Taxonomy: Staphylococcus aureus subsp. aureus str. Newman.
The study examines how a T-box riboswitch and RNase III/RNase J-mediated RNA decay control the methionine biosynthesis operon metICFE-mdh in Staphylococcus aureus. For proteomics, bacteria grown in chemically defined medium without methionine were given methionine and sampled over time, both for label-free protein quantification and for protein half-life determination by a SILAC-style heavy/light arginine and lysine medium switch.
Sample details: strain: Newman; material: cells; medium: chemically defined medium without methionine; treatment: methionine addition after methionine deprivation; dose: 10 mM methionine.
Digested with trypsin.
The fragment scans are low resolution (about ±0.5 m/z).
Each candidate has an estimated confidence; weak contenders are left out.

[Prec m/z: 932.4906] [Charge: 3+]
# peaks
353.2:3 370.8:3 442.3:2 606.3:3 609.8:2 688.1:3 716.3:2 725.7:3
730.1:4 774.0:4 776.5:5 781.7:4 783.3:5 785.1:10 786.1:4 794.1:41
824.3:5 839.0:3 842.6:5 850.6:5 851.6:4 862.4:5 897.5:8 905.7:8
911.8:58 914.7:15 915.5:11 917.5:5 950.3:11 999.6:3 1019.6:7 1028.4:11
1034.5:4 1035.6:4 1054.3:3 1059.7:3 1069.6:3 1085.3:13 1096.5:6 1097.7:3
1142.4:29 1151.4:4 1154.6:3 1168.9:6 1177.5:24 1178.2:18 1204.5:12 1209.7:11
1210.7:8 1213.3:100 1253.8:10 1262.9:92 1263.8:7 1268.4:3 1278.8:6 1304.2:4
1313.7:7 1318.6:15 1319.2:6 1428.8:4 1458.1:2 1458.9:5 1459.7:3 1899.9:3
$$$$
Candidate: (cam)-LTVAANNGVAQIKPTNSGLYTTVYDK
Chance of being right: 70%
Peak identities:
353.2  b3-H2O
442.3  b4
730.1  y13 2+
785.1  y14-H2O 2+
794.1  y14 2+
850.6  y15 2+
897.5  b9 or b18 2+
905.7  y16-H2O 2+
914.7  y16 2+
950.3  y17 2+
999.6  y18 2+
1028.4  y19 2+
1059.7  y9
1085.3  y20 2+
1096.5  b11
1142.4  y21 2+
1204.5  y23-H2O 2+ or y23-NH3 2+
1209.7  b12
1210.7  b12 isotope
1213.3  y23 2+
1253.8  y24-H2O 2+
1262.9  y24 2+
1304.2  y25-H2O 2+
1458.9  y13
1459.7  y13 isotope